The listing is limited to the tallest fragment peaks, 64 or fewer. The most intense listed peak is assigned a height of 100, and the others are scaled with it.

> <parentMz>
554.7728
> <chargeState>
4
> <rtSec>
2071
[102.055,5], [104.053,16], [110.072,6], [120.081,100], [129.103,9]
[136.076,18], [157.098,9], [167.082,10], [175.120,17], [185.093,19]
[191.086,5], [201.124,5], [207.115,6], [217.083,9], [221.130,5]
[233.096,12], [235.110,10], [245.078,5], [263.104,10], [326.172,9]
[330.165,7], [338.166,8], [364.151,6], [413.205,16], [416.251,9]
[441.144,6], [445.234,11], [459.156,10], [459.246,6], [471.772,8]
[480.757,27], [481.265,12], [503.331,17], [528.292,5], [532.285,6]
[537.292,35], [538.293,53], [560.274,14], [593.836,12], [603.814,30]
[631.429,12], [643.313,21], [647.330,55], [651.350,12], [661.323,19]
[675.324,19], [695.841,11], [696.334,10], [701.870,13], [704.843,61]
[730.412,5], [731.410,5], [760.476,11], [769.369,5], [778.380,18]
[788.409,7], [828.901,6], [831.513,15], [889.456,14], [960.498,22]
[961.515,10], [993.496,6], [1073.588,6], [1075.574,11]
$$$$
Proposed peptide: SPIDFTFDSMDEAEKSLKR
Estimated confidence: 0.98
Molecular formula: C96H150N24O34S; Calculated monoisotopic mass: 2215.0467 Da; Bonds covered: 13 of 18; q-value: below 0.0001; Protein match: Cysteine--tRNA ligase (cysS, Q72BQ5); Residues: 299-317; Protein's organism: Nitratidesulfovibrio vulgaris; Precursor neutral mass: 2215.062 Da
Ion assignments: 102.055 Imm-E | 104.053 Imm-M | 120.081 Imm-F | 157.098 a2 | 167.082 b2-H2O | 175.120 y1 | 185.093 b2 | 201.124 int SL | 217.083 int DE-CO | 235.110 int DF-CO | 245.078 int DE | 263.104 int DF | 326.172 int PID | 364.151 int DFT | 413.205 b4 | 471.772 y8-H2O++ | 503.331 y4 | 538.293 y9++ | 560.274 b5 | 603.814 y10++ | 631.429 y5 | 643.313 b6-H2O | 647.330 y11++ | 661.323 b6 | 695.841 y12-H2O++ | 696.334 y12-NH3++ | 704.843 y12++ | 760.476 y6 | 769.369 y13-H2O++ | 778.380 y13++ | 828.901 y14++ | 831.513 y7 | 1075.574 y9

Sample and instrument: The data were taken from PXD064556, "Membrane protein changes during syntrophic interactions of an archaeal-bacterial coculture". Species in the dataset: Nitratidesulfovibrio vulgaris str. Hildenborough and Methanococcus maripaludis S2. Sample details: material: whole cells; medium: CCMA medium, anaerobic, 37 °C; time: stationary phase. Digest: trypsin. Spectra were recorded on Orbitrap Exploris 480 using HCD fragmentation.